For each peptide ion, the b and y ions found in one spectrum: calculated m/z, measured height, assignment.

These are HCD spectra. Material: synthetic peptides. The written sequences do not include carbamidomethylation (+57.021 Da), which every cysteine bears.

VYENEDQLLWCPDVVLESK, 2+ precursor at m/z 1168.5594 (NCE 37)
> 147.113 16 <y1>
> 234.145 93 <y2>
> 263.139 50 <b2>
> 363.187 35 <y3>
> 392.182 15 <b3>
> 476.271 100 <y4>
> 506.225 9 <b4>
> 575.340 73 <y5>
> 635.267 13 <b5>
> 674.408 37 <y6>
> 750.294 10 <b6>
> 789.435 7 <y7>
> 878.353 9 <b7>
> 886.488 100 <y8>
> 991.437 9 <b8>
> 1046.519 49 <y9>
> 1232.598 32 <y10>
> 1345.682 15 <y11>
> 1458.766 5 <y12>

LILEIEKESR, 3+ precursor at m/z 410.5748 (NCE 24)
> 175.119 1 <y1>
> 227.175 9 <b2>
> 260.148 1 <y4++>
> 262.151 2 <y2>
> 324.669 1 <y5++>
> 381.211 10 <y6++>
> 391.194 3 <y3>
> 445.733 10 <y7++>
> 469.302 1 <b4>
> 502.275 100 <y8++>
> 519.289 5 <y4>
> 558.817 29 <y9++>
> 648.331 8 <y5>
> 761.415 10 <y6>
> 890.458 5 <y7>
> 1003.542 1 <y8>

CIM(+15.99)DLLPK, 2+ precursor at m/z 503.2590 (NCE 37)
> 147.113 24 <y1>
> 244.166 100 <y2>
> 274.122 15 <b2>
> 357.250 9 <y3>
> 421.157 4 <b3>
> 423.244 1 <y7++>
> 470.334 5 <y4>
> 536.184 21 <b4>
> 585.361 5 <y5>
> 649.268 4 <b5>
> 732.396 10 <y6>
> 845.480 1 <y7>

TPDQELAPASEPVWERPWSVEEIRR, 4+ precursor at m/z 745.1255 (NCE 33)
> 175.119 26 <y1>
> 199.108 9 <b2>
> 222.656 6 <y3++>
> 287.177 4 <y4++>
> 314.135 11 <b3>
> 351.698 1 <y5++>
> 401.233 1 <y6++>
> 442.193 12 <b4>
> 443.246 2 <y10+++>
> 444.304 2 <y3>
> 548.286 1 <y12+++>
> 571.236 16 <b5>
> 573.347 2 <y4>
> 581.309 1 <y13+++>
> 586.315 2 <y9++>
> 613.660 29 <y14+++>
> 656.674 2 <y15+++>
> 664.365 4 <y10++>
> 684.320 8 <b6>
> 685.685 6 <y16+++>
> 702.389 1 <y5>
> 709.364 5 <y17+++>
> 728.886 3 <y11++>
> 741.715 100 <y18+++>
> 755.357 13 <b7>
> 765.394 30 <y19+++>
> 803.089 7 <y20+++>
> 821.926 6 <y12++>
> 846.103 3 <y21+++>
> 871.460 3 <y13++>
> 888.789 1 <y22+++>
> 919.987 34 <y14++>
> 923.447 1 <b9>
> 927.131 3 <y23+++>
> 984.508 4 <y15++>
> 1028.024 10 <y16++>
> 1063.542 8 <y17++>
> 1112.069 16 <y18++>
> 1147.587 3 <y19++>
> 1171.622 1 <y9>
> 1204.130 2 <y20++>
> 1650.765 1 <b15>

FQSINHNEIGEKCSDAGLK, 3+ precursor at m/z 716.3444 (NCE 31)
> 147.113 36 <y1>
> 260.197 51 <y2>
> 276.134 47 <b2>
> 317.218 6 <y3>
> 363.166 16 <b3>
> 388.255 43 <y4>
> 439.724 4 <y8++>
> 532.756 16 <y10++>
> 589.298 15 <y11++>
> 710.840 3 <y13++>
> 750.345 26 <y7>
> 779.359 20 <b13++>
> 779.370 20 <y14++>
> 836.391 44 <y15++>
> 878.440 7 <y8>
> 880.389 7 <b15++>
> 892.933 14 <y16++>
> 936.449 100 <y17++>
> 944.418 6 <b17++>
> 970.438 16 <b8>
> 1000.479 5 <y18++>
> 1064.504 16 <y10>
> 1083.522 5 <b9>
> 1177.588 6 <y11>

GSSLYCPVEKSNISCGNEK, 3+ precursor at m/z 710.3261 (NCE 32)
> 145.061 7 <b2>
> 147.113 10 <y1>
> 276.155 3 <y2>
> 345.177 8 <b4>
> 390.198 3 <y3>
> 447.220 4 <y4>
> 568.772 8 <y10++>
> 607.250 9 <y5>
> 633.293 4 <y11++>
> 682.827 5 <y12++>
> 694.282 30 <y6>
> 718.348 3 <b13++>
> 731.354 100 <y13++>
> 807.367 10 <y7>
> 811.369 53 <y14++>
> 892.901 41 <y15++>
> 921.409 8 <y8>
> 927.411 3 <b17++>
> 949.443 11 <y16++>
> 992.959 4 <y17++>
> 993.435 13 <b9>
> 1008.441 24 <y9>
> 1136.536 10 <y10>
> 1265.579 10 <y11>
> 1461.700 9 <y13>

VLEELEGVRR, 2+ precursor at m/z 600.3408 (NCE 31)
> 175.119 100 <y1>
> 213.160 78 <b2>
> 342.202 21 <b3>
> 365.222 66 <y6++>
> 429.743 85 <y7++>
> 471.245 23 <b4>
> 487.310 48 <y4>
> 494.265 61 <y8++>
> 550.807 81 <y9++>
> 616.353 31 <y5>
> 729.437 8 <y6>
> 858.479 24 <y7>
> 987.522 39 <y8>
> 1025.563 63 <b9>

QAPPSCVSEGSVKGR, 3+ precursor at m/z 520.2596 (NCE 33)
> 175.119 2 <y1>
> 180.621 1 <y3++>
> 200.103 7 <b2>
> 230.156 1 <y4++>
> 232.140 4 <y2>
> 273.672 2 <y5++>
> 297.156 2 <b3>
> 302.182 10 <y6++>
> 360.235 8 <y3>
> 366.704 2 <y7++>
> 410.220 7 <y8++>
> 459.304 4 <y4>
> 459.754 3 <y9++>
> 481.241 1 <b5>
> 539.769 6 <y10++>
> 546.336 4 <y5>
> 583.285 12 <y11++>
> 603.357 17 <y6>
> 631.812 51 <y12++>
> 641.271 1 <b6>
> 680.338 100 <y13++>
> 715.856 1 <y14++>
> 732.400 7 <y7>
> 819.432 22 <y8>
> 918.500 5 <y9>
> 1078.531 3 <y10>
> 1165.563 3 <y11>
> 1262.616 2 <y12>

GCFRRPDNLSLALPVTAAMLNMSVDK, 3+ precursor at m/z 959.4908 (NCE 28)
> 147.113 20 <y1>
> 262.140 22 <y2>
> 445.208 65 <b7++>
> 448.240 16 <y4>
> 693.324 17 <y6>
> 694.349 42 <b12++>
> 750.891 100 <b13++>
> 848.951 36 <b15++>
> 934.994 22 <b17++>
> 970.512 36 <b18++>
> 1036.032 33 <b19++>
> 1092.574 23 <b20++>
> 1149.596 30 <b21++>
> 1180.570 18 <y11>
> 1215.116 13 <b22++>
> 1308.166 14 <b24++>
> 1365.680 28 <b25++>
> 1376.691 33 <y13>